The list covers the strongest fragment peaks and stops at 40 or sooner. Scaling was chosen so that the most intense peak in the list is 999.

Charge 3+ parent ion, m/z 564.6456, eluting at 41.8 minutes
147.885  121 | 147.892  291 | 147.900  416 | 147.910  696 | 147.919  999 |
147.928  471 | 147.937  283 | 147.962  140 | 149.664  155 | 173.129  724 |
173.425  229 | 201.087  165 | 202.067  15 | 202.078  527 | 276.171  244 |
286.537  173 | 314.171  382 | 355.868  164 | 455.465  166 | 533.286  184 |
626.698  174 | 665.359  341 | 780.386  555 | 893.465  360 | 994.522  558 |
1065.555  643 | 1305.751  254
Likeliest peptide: LSIEALATLDGEFKGK, strong, 90%
Calculated monoisotopic mass: 1690.9142 Da; Precursor mass error: +0.5 ppm; Backbone bonds with an ion: 5 of 15; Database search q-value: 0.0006; Protein: creatine kinase (ckm1, B5DGN9); Position in protein: 156-171; Organism: Salmo salar; Neutral mass: 1690.915 Da
Marked peaks:
a2+ 173.129
IEA internal 314.171
y10++ 533.286
y6+ 665.359
y7+ 780.386
y8+ 893.465
y9+ 994.522
y10+ 1065.555

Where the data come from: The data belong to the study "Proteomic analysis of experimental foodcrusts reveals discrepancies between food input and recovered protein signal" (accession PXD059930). Protein cleavage by trypsin. For these measurements the instrument was Orbitrap Fusion and fragmentation was done by HCD.